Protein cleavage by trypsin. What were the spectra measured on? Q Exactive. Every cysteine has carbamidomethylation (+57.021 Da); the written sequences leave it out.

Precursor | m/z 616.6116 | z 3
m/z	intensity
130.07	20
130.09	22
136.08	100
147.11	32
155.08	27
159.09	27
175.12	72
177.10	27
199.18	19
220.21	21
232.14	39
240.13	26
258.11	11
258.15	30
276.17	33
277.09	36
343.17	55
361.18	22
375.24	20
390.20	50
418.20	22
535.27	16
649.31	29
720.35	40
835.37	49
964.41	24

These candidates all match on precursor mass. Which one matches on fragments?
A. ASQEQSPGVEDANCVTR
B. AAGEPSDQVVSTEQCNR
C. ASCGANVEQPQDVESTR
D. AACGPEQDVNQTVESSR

A, that is, ASQEQSPGVEDANCVTR.

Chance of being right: 99%
Matched peaks: 175.12: y1, 276.17: y2, 375.24: y3, 535.27: y4, 649.31: y5, 720.35: y6, 835.37: y7, 964.41: y8